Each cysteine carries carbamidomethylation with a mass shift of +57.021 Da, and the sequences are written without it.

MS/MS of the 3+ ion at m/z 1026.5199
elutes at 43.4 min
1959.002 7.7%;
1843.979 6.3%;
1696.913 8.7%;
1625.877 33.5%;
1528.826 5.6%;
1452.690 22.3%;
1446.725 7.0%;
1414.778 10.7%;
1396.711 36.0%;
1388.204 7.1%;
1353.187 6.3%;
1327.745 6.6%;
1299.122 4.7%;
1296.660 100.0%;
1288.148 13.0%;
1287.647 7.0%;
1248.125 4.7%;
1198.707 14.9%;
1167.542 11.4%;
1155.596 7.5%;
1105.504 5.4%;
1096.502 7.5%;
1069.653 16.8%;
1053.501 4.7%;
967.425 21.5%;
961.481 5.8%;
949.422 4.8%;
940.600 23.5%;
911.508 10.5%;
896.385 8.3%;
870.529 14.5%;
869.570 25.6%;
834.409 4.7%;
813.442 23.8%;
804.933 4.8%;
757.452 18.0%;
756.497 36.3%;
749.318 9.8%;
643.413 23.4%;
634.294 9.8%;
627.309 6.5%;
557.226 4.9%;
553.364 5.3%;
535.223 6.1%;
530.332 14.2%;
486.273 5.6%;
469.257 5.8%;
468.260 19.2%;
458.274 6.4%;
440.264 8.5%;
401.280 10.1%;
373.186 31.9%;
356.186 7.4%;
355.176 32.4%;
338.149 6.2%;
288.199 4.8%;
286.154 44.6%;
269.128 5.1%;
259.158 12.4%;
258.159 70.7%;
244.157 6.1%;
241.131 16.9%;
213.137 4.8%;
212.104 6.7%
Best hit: WVSLPGEGGHVDFAPNSEEEAIILEILR
Posterior probability: 99%
Modified residues: none
Molecular formula: C139H213N35O44
Calculated monoisotopic mass: 3076.5506 Da
Precursor mass error: -4.1 ppm
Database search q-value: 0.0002
Protein match: Glucokinase (glk, P0A6V9)
Order not fixed by the main ion series: W1-V2, G6-V11, E20-A21, E25-I26, L27-R28
Labelled peaks: 1296.660 is y24^2, 258.159 is a2, 286.154 is b2, 756.497 is y6, 1396.711 is y26^2, 1625.877 is y14, 355.176 is b3-H2O, 373.186 is b3, 869.570 is y7, 813.442 is y14^2, 643.413 is y5, 1452.690 is b14, 468.260 is b4-H2O, 1069.653 is y9, 1198.707 is y10, 530.332 is y4, 1288.148 is y24-NH3^2, 1414.778 is y12, 1696.913 is y15, 1959.002 is y17, 1388.204 is y26-NH3^2, 1287.647 is y24-H2O^2, 212.104 is internal PN, 1327.745 is y11, 458.274 is a4, 1353.187 is y25^2, 1843.979 is y16, 535.223 is internal PGEGGH, 1528.826 is y13, 486.273 is b4, 804.933 is y14-NH3^2, 288.199 is y2, 1248.125 is y23^2

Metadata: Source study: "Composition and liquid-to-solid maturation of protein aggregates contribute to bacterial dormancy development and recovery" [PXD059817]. Organism of origin: Escherichia coli. Cells lysed by homogenizer and sonication; aggregate pellet washed with Triton X-100/deoxycholate, solubilized in 8 M urea, reduced, alkylated, trypsin digested, C18 cleaned; nano-LC C18 reverse phase, Q Exactive HF positive mode DDA top 10. Conditions of this sample: material: cells; extract: insoluble protein aggregates (detergent-washed pellet). Protease: trypsin. Spectra from Q Exactive HF.